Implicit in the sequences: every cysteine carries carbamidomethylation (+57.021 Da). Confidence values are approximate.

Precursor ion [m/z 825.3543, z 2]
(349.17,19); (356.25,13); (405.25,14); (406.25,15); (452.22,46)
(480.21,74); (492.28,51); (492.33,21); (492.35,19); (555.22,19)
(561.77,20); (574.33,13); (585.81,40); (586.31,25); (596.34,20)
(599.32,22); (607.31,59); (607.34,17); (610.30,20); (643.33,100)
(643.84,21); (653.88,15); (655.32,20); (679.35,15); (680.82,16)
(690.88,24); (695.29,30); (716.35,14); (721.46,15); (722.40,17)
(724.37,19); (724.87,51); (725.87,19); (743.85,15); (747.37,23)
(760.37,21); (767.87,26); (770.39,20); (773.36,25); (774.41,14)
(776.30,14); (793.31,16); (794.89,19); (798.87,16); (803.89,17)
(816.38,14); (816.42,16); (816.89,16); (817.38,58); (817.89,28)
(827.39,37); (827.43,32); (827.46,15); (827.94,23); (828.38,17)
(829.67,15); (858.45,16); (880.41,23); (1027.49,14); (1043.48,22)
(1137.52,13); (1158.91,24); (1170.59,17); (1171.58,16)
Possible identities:
  DSYNPDTHIDSNSGK	0.99
Chemical formula: C67H100N20O29; Monoisotopic mass: 1648.6965 Da; Mass error: -1.5 ppm; Bond coverage: 6 of 14; Precursor neutral mass: 1648.694 Da; Peptide ends: one end was not made by the enzyme
What each peak is: y4 = 405.25 | y5 = 492.28 | y6 = 607.31 | y11 = 1170.59 | y11^2 = 585.81 | y14^2 = 767.87 | b4 = 480.21 | b7 = 793.31 | b9 = 1043.48 | b7-NH3 = 776.30 | a4 = 452.22 | parent-H2O^2 = 816.42

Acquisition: The sample was sourced from Saccharomyces cerevisiae. The sample: strain: BY4741; material: isolated vacuoles; genotype: vps35 deletion; time: stationary phase. Digestion was done with trypsin. Fragments were measured at unit resolution, so match them within 0.5 m/z.